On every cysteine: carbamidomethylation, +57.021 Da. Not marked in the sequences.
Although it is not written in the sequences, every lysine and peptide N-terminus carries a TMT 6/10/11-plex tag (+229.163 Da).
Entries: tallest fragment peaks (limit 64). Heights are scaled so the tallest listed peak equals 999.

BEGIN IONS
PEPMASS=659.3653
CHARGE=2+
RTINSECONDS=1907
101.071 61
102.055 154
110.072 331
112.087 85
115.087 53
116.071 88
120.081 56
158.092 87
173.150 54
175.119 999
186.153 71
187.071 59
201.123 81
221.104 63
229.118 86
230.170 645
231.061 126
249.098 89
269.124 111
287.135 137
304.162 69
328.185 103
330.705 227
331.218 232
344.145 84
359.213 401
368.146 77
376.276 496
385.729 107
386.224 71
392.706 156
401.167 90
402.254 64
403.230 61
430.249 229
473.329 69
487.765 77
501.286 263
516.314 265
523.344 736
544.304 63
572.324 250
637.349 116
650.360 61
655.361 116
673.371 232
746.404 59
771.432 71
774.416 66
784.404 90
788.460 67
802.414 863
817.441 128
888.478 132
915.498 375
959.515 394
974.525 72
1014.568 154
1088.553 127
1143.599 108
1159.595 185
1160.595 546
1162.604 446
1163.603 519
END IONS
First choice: EAAATEIVER (almost certain)
Chemical formula: C53[13C]4H97N14[15N]O20
Calculated mass: 1316.7139 Da
Precursor mass error: +1.6 ppm
From protein: Probable proline--tRNA ligase, mitochondrial (Pars2, Q5M7W7)
Position in protein: 383-392
Organism: Rattus norvegicus
Neutral mass: 1316.716 Da
Peak assignments: 175.119 -> y1, 802.414 -> b6, 230.170 -> whole tag, 359.213 -> b1, 959.515 -> y9, 915.498 -> b7, 516.314 -> y4, 501.286 -> b3, 572.324 -> b4, 331.218 -> a1, 673.371 -> b5, 430.249 -> b2, 102.055 -> imm E, 1014.568 -> b8, 287.135 -> y2-NH3, 888.478 -> y8, 817.441 -> y7, 655.361 -> b5-H2O, 1143.599 -> b9, 784.404 -> b6-H2O, 158.092 -> y1-NH3, 229.118 -> internal-VE, 112.087 -> imm R-NH3, 201.123 -> internal-VE-CO, 304.162 -> y2, 774.416 -> a6, 402.254 -> a2, 403.230 -> y3, 650.360 -> precursor-H2O^2, 746.404 -> y6

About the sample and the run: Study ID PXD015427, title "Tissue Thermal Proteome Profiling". The sample derives from Rattus norvegicus. Proteins were proteolysed with trypsin. The spectra come from Q Exactive, and fragmentation was by HCD.